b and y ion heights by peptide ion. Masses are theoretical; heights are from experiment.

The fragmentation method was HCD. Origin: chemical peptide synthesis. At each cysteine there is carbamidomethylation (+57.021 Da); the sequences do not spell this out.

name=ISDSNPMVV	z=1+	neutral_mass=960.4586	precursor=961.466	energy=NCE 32
No.	Mass	rel_int	Annotation
1	118.09	12	y1
2	201.12	66	b2
3	217.15	228	y2
4	316.15	124	b3
5	348.20	97	y3
6	403.18	61	b4
7	445.25	999	y4
8	517.23	287	b5
9	559.29	32	y5
10	614.28	139	b6
11	745.32	211	b7
12	844.39	160	b8

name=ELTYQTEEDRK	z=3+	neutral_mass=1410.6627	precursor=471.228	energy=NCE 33
No.	Mass	rel_int	Annotation
1	147.11	42	y1
2	152.11	60	y2++
3	209.62	17	y3++
4	243.13	57	b2
5	274.15	17	y4++
6	303.21	283	y2
7	338.67	35	y5++
8	344.18	9	b3
9	389.19	141	y6++
10	418.24	193	y3
11	453.22	166	y7++
12	534.75	296	y8++
13	547.28	419	y4
14	585.28	199	y9++
15	641.82	8	y10++
16	676.33	383	y5
17	777.37	999	y6
18	905.43	429	y7
19	1068.50	45	y8

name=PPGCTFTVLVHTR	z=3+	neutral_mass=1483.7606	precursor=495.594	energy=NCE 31
No.	Mass	rel_int	Annotation
1	175.12	182	y1
2	195.11	24	b2
3	207.12	296	y3++
4	252.13	22	b3
5	256.65	179	y4++
6	276.17	210	y2
7	313.19	282	y5++
8	362.73	72	y6++
9	412.16	76	b4
10	413.23	774	y3
11	486.78	43	y8++
12	512.29	999	y4
13	513.21	206	b5
14	537.31	26	y9++
15	617.32	28	y10++
16	625.38	792	y5
17	645.83	39	y11++
18	660.28	143	b6
19	694.36	196	y12++
20	724.45	199	y6
21	761.33	376	b7
22	825.49	163	y7
23	860.40	346	b8
24	972.56	27	y8
25	973.48	116	b9
26	1072.55	26	b10

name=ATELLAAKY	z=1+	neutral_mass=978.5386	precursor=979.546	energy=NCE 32
No.	Mass	rel_int	Annotation
1	173.09	179	b2
2	182.08	424	y1
3	302.13	971	b3
4	310.18	999	y2
5	381.21	207	y3
6	415.22	989	b4
7	452.25	281	y4
8	528.30	395	b5
9	565.33	145	y5
10	599.34	269	b6
11	670.38	94	b7
12	678.42	47	y6

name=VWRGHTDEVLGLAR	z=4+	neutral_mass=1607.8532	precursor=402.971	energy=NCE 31
No.	Mass	rel_int	Annotation
1	175.12	272	y1
2	180.12	33	y3++
3	246.16	306	y2
4	286.15	13	b2
5	318.67	77	b5++
6	327.82	11	b8+++
7	359.24	129	y3
8	369.20	55	b6++
9	379.23	118	y7++
10	416.26	999	y4
11	426.71	635	b7++
12	442.26	29	b3
13	491.23	738	b8++
14	499.28	12	b4
15	529.35	132	y5
16	540.76	131	b9++
17	636.34	137	b5
18	737.38	12	b6
19	852.41	84	b7
20	981.45	129	b8